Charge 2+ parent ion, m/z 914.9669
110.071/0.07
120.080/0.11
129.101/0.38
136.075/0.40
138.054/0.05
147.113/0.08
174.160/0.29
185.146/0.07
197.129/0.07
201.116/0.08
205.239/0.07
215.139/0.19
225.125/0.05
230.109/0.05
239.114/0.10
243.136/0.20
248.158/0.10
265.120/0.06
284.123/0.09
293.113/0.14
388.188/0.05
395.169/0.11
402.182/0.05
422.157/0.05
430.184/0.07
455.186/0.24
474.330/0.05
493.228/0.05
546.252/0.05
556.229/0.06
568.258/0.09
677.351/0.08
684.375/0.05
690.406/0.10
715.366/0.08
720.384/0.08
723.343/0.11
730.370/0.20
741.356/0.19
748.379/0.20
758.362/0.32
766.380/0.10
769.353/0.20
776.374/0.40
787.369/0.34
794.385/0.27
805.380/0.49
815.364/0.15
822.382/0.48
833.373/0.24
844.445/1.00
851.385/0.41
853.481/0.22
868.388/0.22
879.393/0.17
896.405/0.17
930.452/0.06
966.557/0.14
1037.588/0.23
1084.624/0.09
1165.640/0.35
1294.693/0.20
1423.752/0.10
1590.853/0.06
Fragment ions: 147.113 y1 | 248.158 y2 | 474.330 y4 | 690.406 y6 | 853.481 y7 | 966.557 y8 | 1037.588 y9 | 1165.640 y11 | 1294.693 y12 | 1423.752 y13 | 243.136 b2 | 129.101 y1-18 | 225.125 b2-18 | 388.188 b3-18 | 215.139 a2 | 422.157 int YEE | 493.228 int IYSE | 136.075 Y immonium
Assignment: ELYEEGAAIYSELITK - firm, 99%
Formula: C83H129N17O29
Mass error: +2.8 ppm
Matched intensity: 27%
Stretches of unproven order: E1-L2, G6-A7, S11-E12

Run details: Cleaved with trypsin.